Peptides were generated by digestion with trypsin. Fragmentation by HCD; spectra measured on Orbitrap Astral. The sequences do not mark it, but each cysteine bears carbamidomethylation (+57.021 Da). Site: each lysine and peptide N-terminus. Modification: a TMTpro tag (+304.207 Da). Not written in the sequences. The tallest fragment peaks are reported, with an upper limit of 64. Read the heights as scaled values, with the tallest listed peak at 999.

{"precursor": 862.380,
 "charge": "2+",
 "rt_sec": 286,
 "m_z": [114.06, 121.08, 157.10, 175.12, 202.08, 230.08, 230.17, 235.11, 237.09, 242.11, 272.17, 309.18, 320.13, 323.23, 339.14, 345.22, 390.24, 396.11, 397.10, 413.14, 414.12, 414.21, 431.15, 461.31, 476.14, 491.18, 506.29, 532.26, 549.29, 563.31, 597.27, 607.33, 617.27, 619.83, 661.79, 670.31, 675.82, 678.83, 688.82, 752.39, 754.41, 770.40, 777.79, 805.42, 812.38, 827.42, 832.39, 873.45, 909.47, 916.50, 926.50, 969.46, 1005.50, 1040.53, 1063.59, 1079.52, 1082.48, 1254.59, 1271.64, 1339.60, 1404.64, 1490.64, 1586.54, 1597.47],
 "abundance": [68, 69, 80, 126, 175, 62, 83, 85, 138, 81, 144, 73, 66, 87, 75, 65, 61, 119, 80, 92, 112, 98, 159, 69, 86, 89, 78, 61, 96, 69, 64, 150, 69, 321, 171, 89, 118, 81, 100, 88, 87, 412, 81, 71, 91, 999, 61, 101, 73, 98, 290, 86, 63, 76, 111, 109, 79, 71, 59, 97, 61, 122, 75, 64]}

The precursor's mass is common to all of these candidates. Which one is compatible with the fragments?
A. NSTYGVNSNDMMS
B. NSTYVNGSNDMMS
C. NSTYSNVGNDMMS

NSTYGVNSNDMMS, choice A. The number of matched b and y ions is 7 for A, 5 for B and 4 for C.

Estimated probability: 99%
Peak identities: {"237.09": "y2 +MS", "506.29": "b2 +NS", "607.33": "b3 +T", "770.40": "b4 +Y", "827.42": "b5 +G", "926.50": "b6 +V", "1040.53": "b7 +N", "752.39": "b4-H2O", "909.47": "b6-NH3", "1339.60": "b10-NH3", "431.15": "internal NSND"}